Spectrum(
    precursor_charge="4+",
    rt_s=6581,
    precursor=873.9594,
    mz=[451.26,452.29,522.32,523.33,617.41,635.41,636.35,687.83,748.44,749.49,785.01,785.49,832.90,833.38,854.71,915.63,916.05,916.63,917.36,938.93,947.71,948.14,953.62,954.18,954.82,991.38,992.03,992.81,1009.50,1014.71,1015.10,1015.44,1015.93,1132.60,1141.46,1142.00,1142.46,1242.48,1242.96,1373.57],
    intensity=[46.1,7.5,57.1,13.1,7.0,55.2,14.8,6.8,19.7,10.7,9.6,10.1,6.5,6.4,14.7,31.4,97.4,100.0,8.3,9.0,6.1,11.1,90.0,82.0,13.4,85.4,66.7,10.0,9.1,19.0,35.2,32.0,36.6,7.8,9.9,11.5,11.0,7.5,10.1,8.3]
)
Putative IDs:
1) [TMTpro]-QPAAVHALIDDTQNC[Carbamidomethyl]DDIAMNFIIAK[TMTpro] [90%]
PTMs: a TMTpro tag on the N-terminus, carbamidomethylation on C15 and a TMTpro tag on K26
Elemental formula: C140[13C]14H248N36[15N]4O47S2
Monoisotopic mass: 3491.8038 Da
Mass error: +1.3 ppm
Matched intensity: 26%
Precursor neutral mass: 3491.808 Da
Identified fragments:
451.26  y1
452.29  y1 13C
522.32  y2
523.33  y2 13C
617.41  y3-H2O
635.41  y3
636.35  y3 13C
748.44  y4
749.49  y4 13C
832.90  b13 2+
1009.50  y6
1132.60  b18-H2O 2+
1142.00  b18 2+
1242.96  b20 2+
1373.57  b22 2+

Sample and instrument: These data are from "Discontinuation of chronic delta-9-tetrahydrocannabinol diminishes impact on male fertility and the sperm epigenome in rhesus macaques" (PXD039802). Sample from Macaca mulatta. Conditions of this sample: run type: fraction series; material: seminal fluid; mixed conditions: pre-THC, moderate THC, heavy THC and post-discontinuation samples plus pooled reference. Peptides were generated by digestion with trypsin. Instrument = Orbitrap Fusion. Fragment masses are of low resolution, good to about 0.5 m/z.